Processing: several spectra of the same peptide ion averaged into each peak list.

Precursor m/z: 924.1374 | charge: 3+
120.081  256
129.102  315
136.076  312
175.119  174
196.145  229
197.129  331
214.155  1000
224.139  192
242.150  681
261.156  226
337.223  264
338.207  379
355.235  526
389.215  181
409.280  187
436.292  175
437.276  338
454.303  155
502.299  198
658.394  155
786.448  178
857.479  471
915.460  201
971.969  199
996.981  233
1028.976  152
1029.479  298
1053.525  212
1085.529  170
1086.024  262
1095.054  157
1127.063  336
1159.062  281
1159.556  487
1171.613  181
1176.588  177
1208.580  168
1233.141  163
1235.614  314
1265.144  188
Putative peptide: QILVFLDAM(+15.99)VM(+15.99)NKPEFM(+15.99)GGVIQNK
Assignment confidence: 90%
Modified residues: oxidation on M9, oxidation on M11 and oxidation on M17; Chemical formula: C123H200N30O36S3; Calculated mass: 2769.3904 Da; Share of listed intensity explained: 76%; Bond coverage: 10 of 23; Species: Escherichia coli; Order not fixed by the main ion series: Q1-I2, F5-L6, D7-K13, P14-G18, N23-K24
Assignments:
ion	m/z
imm F	120.081
y1-H2O	129.102
a2	214.155
b2-H2O	224.139
b2	242.150
y2	261.156
b3-H2O	337.223
b3-NH3	338.207
b3	355.235
y3	389.215
b4-H2O	436.292
b4-NH3	437.276
b4	454.303
y4	502.299
y6	658.394
y18-CH4SO^2	996.981
y18^2	1028.976
y18^2 M+1	1029.479
b19^2	1085.529
b19^2 M+1	1086.024
y20-CH4SO^2	1127.063
y20^2	1159.062
y20^2 M+1	1159.556
y11-CH4SO	1171.613
y21-CH4SO^2	1176.588
y21^2	1208.580
y22-CH4SO^2	1233.141
y11	1235.614
y22^2	1265.144

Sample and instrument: The analysed material came from Escherichia coli. MS/MS fragmentation: HCD.